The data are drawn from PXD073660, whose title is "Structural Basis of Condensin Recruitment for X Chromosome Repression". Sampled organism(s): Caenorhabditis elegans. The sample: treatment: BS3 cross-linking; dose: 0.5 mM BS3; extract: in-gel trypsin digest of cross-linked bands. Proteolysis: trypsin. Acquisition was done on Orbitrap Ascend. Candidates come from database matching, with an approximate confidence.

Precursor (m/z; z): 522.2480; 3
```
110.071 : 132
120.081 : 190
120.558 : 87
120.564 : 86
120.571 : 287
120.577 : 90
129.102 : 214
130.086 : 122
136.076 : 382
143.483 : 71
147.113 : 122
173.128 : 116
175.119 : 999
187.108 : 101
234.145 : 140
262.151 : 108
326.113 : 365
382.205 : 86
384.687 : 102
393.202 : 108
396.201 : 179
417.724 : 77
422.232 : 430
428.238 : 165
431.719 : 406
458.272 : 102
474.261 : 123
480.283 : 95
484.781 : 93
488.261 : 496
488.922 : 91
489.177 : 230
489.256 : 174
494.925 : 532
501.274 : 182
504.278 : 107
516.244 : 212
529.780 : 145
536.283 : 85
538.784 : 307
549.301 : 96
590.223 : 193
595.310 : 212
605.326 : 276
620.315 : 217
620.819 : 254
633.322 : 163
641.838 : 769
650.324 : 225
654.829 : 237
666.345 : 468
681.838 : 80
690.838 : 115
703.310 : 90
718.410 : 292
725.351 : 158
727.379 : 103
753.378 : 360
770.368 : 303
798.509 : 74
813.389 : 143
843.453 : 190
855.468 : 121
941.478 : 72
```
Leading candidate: RREYWALTYC[Trioxidation]R
Assignment confidence: 90%
Modifications: trioxidation on C10
Species: Caenorhabditis elegans
Ions assigned: {"immonium Y": 136.076, "y1": 175.119, "y2": 326.113, "b5²⁺": 396.201, "b6²⁺": 431.719, "b7²⁺": 488.261, "y3": 489.177, "prec-H2O³⁺": 516.244, "b8-H2O²⁺": 529.780, "b8²⁺": 538.784, "y4": 590.223, "b9²⁺": 620.315, "b9²⁺ isotope": 620.819, "y5": 703.310}